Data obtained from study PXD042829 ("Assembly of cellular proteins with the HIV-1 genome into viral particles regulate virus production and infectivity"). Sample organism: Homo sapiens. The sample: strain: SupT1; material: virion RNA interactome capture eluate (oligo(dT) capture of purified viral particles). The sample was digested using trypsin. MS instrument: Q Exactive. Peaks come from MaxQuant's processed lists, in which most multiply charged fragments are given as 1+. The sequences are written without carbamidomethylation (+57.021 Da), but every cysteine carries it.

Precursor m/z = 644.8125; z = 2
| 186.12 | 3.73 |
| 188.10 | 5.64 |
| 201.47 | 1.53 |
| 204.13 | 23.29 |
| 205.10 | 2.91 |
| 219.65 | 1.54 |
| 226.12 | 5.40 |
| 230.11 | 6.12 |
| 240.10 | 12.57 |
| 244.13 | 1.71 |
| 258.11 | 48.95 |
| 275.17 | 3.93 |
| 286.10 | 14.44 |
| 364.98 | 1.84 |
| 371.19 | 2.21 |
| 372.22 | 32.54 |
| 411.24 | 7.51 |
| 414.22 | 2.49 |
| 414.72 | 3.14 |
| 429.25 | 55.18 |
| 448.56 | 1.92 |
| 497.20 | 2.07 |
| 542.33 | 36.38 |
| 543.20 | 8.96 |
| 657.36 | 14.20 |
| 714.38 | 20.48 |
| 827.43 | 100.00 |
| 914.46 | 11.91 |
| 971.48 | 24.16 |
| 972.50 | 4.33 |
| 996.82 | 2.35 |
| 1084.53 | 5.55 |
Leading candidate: DKMSSPPSSPQK (90%)
Molecular formula: C53H89N15O20S | Monoisotopic mass: 1287.6129 Da | Intensity explained: 34% | Protein match: Fibronectin type-III domain-containing protein 3A (FNDC3A, Q9Y2H6) | Location: 199-210
Assigned peaks: 226.12 b2-H2O+ | 244.13 b2+ | 275.17 y2+ | 372.22 y3+ | 414.22 y8++ | 827.43 y8+ | 914.46 y9+